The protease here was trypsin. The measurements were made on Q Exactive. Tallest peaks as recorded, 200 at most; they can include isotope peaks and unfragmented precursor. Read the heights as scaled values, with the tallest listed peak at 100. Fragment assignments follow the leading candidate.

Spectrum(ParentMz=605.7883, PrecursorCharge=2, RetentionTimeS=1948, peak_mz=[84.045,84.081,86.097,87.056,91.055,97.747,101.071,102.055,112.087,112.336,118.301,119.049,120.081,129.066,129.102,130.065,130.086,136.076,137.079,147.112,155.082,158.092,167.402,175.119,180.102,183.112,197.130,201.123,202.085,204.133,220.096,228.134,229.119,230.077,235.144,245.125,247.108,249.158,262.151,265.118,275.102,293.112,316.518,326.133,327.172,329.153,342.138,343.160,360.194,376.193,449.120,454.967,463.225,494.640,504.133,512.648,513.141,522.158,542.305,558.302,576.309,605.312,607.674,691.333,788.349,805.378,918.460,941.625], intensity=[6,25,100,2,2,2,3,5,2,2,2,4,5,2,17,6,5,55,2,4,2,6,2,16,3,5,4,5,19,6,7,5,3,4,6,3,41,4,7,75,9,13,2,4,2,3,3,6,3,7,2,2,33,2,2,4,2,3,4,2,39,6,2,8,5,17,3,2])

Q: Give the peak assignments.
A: immonium L/I (86.10), a2 (265.12), immonium Y (136.08), y5 (576.31), y4 (463.23), y7 (805.38), y1 (175.12), b2 (293.11), b2-H2O (275.10), y6 (691.33), y2 (262.15), y3 (376.19), y1-NH3 (158.09), internal IND (343.16), immonium E-H2O (84.05), internal LS-H2O (183.11), a1 (102.06), internal IN (228.13), y7-NH3 (788.35), internal LS (201.12), internal ND (230.08), y2-NH3 (245.13), y8 (918.46), internal DL (229.12), immonium Y iso1 (137.08), y5-H2O (558.30), immonium R-NH3 (112.09), immonium N (87.06)

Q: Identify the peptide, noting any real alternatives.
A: EYINDLSNSR
Confidence in the match: firm, 99%
Runners-up: none close

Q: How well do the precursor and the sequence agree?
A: -0.4 ppm, based on a calculated m/z of 605.7886.

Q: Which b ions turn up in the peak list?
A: b2.

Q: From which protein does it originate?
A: AI-2E family transporter (BG04_4223, A0A0B6AGN8), residues 114 to 123.

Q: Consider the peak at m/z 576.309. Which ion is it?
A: The identity of the m/z 576.309 peak is y5: the last 5 residues (LSNSR), charge 1+.